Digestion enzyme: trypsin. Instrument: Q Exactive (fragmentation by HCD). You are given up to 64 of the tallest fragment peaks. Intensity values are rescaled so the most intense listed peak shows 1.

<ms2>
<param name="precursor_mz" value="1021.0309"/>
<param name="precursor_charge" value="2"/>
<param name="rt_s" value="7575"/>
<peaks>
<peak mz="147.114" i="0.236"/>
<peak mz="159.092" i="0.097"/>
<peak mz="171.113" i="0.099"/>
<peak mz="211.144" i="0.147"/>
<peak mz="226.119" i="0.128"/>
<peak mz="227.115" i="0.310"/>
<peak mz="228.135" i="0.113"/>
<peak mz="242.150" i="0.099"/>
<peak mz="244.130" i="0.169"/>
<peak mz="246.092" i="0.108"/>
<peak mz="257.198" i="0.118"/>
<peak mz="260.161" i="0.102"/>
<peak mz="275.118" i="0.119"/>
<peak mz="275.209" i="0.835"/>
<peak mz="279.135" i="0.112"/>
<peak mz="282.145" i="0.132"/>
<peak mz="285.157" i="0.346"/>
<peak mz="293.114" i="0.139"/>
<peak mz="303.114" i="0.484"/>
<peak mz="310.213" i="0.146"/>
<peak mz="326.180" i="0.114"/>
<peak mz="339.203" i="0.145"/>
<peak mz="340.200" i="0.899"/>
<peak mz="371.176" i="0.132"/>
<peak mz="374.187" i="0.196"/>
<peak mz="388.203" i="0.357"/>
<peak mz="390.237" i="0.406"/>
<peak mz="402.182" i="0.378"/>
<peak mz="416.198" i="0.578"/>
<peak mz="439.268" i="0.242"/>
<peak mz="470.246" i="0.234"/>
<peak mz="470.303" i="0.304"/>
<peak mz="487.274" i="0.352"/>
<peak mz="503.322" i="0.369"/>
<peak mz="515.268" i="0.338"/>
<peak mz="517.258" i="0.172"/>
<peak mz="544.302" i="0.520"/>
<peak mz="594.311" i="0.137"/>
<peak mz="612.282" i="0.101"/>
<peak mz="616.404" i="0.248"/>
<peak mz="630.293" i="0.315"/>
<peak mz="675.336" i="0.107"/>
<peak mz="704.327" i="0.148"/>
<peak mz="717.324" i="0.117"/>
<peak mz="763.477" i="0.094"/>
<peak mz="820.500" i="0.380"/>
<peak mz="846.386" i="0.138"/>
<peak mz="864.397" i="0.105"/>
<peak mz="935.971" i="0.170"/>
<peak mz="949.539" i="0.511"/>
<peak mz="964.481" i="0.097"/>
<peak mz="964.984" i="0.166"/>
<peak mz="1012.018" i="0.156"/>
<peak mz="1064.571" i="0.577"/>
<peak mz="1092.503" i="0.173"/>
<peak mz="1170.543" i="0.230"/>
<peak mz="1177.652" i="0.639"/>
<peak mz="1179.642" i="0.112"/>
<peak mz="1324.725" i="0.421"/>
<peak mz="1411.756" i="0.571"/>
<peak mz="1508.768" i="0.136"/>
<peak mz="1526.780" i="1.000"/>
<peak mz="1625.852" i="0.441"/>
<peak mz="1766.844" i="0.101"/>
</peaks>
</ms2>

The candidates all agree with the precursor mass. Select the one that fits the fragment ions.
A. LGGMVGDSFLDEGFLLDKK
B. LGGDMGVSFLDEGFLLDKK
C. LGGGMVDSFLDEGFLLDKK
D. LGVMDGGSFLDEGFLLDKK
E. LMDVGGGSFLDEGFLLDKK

LGGGMVDSFLDEGFLLDKK, labeled C. Matched b and y ions per candidate: 23 for A, 21 for B, 26 for C, 20 for D and 18 for E.

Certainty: confident
Assignments: 147.114 = y1, 275.209 = y2, 390.237 = y3, 503.322 = y4, 616.404 = y5, 763.477 = y6, 820.500 = y7, 949.539 = y8, 1064.571 = y9, 1177.652 = y10, 1324.725 = y11, 1411.756 = y12, 1526.780 = y13, 1625.852 = y14, 935.971 = y17 2+, 964.481 = y18 2+, 171.113 = b2, 228.135 = b3, 285.157 = b4, 416.198 = b5, 515.268 = b6, 630.293 = b7, 717.324 = b8, 864.397 = b9, 1092.503 = b11, 1766.844 = b17, 257.198 = y2-H2O, 1508.768 = y13-H2O, 612.282 = b7-H2O, 846.386 = b9-H2O, 388.203 = a5, 487.274 = a6, 1012.018 = precursor-H2O 2+, 244.130 = internal DK, 246.092 = internal GGM, 303.114 = internal GGGM, 470.303 = internal LLDK, 964.984 = y18 2+ iso1